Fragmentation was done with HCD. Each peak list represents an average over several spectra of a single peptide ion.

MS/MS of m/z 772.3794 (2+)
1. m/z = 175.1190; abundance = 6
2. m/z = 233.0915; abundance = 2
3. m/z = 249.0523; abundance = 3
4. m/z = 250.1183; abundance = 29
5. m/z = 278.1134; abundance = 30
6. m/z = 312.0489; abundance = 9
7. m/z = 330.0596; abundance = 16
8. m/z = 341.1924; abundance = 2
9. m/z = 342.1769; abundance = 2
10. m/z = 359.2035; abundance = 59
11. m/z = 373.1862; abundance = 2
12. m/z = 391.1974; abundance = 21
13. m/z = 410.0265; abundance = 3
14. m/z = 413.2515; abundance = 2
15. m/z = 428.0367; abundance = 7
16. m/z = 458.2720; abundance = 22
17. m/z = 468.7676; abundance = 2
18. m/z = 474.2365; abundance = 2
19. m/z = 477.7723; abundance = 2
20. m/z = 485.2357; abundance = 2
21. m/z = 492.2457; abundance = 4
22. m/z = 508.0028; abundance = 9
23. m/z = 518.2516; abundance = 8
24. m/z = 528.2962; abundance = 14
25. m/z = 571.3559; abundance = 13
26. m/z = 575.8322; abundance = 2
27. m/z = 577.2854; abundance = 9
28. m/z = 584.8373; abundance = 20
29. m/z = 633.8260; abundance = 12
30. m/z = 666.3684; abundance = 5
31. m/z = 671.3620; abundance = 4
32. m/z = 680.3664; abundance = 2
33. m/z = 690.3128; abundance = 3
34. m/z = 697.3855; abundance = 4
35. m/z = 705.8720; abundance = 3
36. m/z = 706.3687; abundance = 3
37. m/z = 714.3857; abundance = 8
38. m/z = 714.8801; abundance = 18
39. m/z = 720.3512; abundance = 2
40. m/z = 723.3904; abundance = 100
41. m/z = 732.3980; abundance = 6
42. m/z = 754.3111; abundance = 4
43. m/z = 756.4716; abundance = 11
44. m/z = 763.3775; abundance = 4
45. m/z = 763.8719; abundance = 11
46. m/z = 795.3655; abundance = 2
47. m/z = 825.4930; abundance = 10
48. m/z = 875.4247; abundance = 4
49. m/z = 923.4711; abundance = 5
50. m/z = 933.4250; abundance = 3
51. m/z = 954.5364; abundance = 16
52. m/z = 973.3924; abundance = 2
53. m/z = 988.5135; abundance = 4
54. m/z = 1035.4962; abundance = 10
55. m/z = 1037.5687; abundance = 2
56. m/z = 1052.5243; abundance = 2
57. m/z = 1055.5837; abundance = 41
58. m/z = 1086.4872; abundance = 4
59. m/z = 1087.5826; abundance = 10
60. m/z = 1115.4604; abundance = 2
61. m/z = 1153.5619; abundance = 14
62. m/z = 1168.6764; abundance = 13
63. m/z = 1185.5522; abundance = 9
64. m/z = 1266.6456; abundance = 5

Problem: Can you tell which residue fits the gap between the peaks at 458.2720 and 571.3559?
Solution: Observed difference: 113.0839. Matching residue: leucine or isoleucine (L/I). Residue mass: 113.0841.

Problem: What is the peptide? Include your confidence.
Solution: NYITES(+79.97)GKIVPSR
Assignment confidence: 0.99

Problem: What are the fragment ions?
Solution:
- y1, 175.1190
- y3, 359.2035
- y4, 458.2720
- y5, 571.3559
- y7, 756.4716
- y8, 923.4711
- y10, 1153.5619
- y10++, 577.2854
- y11, 1266.6456
- y11++, 633.8260
- b2, 278.1134
- b3, 391.1974
- b4, 492.2457
- b9, 1086.4872
- b10, 1185.5522
- y3-H2O, 341.1924
- y3-NH3, 342.1769
- y8-H3PO4, 825.4930
- y8-H3PO4++, 413.2515
- y9-H3PO4, 954.5364
- y9-NH3, 1035.4962
- y9-H3PO4++, 477.7723
- y9-NH3++, 518.2516
- y10-H3PO4, 1055.5837
- y10-H3PO4++, 528.2962
- y11-H3PO4, 1168.6764
- y11-H3PO4++, 584.8373
- y12-H3PO4++, 666.3684
- b3-H2O, 373.1862
- b4-H2O, 474.2365
- b6-H3PO4, 690.3128
- b8-H3PO4, 875.4247
- b9-H3PO4, 988.5135
- b10-H3PO4, 1087.5826
- a2, 250.1183
- precursor-H3PO4++, 723.3904
- precursor-H2O++, 763.3775
- precursor-NH3++, 763.8719